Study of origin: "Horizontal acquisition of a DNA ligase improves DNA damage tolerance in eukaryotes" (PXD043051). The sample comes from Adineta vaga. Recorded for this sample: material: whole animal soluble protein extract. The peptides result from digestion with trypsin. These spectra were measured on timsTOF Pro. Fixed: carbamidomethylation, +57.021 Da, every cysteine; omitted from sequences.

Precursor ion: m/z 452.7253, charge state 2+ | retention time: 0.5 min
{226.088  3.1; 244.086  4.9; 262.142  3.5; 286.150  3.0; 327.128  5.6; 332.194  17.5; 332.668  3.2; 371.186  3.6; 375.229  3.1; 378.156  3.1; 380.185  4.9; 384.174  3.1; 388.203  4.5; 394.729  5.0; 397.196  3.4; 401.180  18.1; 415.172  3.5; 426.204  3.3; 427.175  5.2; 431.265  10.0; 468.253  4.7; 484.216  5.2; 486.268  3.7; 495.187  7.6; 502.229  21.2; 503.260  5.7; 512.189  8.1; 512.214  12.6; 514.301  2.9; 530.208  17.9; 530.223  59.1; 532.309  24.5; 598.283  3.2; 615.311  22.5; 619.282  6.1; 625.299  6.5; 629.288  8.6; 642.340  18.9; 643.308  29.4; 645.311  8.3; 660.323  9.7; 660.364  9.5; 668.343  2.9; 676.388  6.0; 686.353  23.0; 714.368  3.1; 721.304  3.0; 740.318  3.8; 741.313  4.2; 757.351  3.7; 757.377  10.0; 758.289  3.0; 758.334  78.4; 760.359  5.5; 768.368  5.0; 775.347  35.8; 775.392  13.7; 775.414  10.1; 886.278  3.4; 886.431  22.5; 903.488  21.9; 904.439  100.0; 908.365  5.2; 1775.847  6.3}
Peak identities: 262.142 -> y2, 375.229 -> y3, 775.392 -> y6, 388.203 -> y6(2+), 286.150 -> b2, 401.180 -> b3, 530.223 -> b4, 643.308 -> b5, 758.334 -> b6, 757.377 -> y6-18, 512.214 -> b4-18, 625.299 -> b5-18, 740.318 -> b6-18, 741.313 -> b6-17, 502.229 -> a4, 615.311 -> a5, 904.439 -> p
Candidate peptides:
* ERDELDK - firm
Mods: none | Formula: C36H61N11O16 | Monoisotopic mass: 903.4298 Da | Precursor error: +6.9 ppm | Bonds covered: 6 of 6 | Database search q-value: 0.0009